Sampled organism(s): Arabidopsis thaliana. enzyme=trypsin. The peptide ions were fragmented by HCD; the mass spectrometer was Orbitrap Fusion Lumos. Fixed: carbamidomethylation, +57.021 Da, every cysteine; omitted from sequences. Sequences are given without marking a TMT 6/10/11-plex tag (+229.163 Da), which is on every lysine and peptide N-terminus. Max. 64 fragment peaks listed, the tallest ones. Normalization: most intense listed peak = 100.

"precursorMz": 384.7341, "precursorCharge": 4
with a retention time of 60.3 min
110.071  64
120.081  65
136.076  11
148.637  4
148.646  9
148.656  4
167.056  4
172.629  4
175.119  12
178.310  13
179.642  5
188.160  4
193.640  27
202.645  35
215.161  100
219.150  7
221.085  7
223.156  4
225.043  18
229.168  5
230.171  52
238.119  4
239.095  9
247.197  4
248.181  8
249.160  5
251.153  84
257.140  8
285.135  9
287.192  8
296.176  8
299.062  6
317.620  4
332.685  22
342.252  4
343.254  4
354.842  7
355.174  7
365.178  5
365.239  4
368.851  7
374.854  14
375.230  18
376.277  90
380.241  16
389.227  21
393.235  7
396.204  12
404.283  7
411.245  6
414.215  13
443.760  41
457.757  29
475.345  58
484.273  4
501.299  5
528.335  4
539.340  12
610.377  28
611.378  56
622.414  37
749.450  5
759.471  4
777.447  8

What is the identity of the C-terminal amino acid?
Lysine, written K.

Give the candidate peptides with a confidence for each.
1. RDYLHFVK 0.99

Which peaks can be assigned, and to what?
y(1) +K at 376.277, y(2) +V at 475.345, y(3) +F at 622.414, y(4) +H at 759.471, y(4)^2+ at 380.241, b(1)^2+ +R at 193.640, b(2) +D at 501.299, b(2)^2+ at 251.153, b(3)^2+ +Y at 332.685, b(4) +L at 777.447, b(4)^2+ at 389.227, b(5)^2+ +H at 457.757, b(2)-NH3 at 484.273, a(4) at 749.450, internal-HF-CO at 257.140, internal-HF at 285.135, internal-YLH at 414.215, imm H at 110.071, imm F at 120.081, imm Y at 136.076, whole tag at 230.171

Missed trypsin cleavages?
Yes: after R1 (1 in all).

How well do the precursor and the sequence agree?
Theory gives m/z 384.7329; the error is then +3.1 ppm.

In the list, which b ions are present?
b1, b2, b3, b4 and b5.

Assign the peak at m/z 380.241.
m/z: 380.241 | Ion: y(4)^2+ | Description: the last 4 residues (HFVK), charge 2+